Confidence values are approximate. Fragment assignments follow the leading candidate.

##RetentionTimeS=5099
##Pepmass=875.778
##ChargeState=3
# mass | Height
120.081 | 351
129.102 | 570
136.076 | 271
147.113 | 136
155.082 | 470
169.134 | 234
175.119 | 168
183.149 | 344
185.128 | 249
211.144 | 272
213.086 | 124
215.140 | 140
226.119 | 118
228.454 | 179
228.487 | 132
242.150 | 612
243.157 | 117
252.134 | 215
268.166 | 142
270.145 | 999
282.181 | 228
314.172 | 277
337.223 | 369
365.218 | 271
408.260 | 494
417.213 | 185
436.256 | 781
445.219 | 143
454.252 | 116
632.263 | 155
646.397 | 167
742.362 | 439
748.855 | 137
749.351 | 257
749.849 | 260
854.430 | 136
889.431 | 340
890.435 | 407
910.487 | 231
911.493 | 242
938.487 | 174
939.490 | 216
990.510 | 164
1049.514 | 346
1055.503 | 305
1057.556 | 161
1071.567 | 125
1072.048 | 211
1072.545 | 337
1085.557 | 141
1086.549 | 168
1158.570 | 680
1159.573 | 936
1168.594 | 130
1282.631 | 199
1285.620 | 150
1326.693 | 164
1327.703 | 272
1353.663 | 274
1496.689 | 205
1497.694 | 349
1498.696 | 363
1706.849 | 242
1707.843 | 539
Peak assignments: b_12 = 1159.573, y_18-NH3(2+) = 890.435, Imm-F = 120.081, y_21(2+) = 1049.514, y_10 = 1055.503, b_3 = 314.172, y_13 = 1353.663, b_2 = 185.128, y_12 = 1282.631, y_1 = 175.119, y_11 = 1168.594, y_4 = 454.252
Best hit: LAELTPGFSGADIANICNEAALHAAR 90%
Modifications: none; Formula: C113H181N33O37S; Calculated mass: 2624.3017 Da; Share of listed intensity explained: 21%; Cleavages seen: 10 of 25; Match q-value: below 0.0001; Protein match: Mitochondrial inner membrane m-AAA protease component paraplegin (SPG7, Q9UQ90); Location: 509-534; Species: Homo sapiens; Residues the ladder does not order: L1-A2, L4-T5, P6-D12, C17-L22, H23-A25

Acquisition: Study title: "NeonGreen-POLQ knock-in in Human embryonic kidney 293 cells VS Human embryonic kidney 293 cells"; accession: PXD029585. Derived from Homo sapiens. The sample: strain: HEK-293T; material: nuclear extract; extract: mNeonGreen-Trap immunoprecipitation. Cleaved with trypsin. Instrument: Orbitrap Exploris 480, HCD.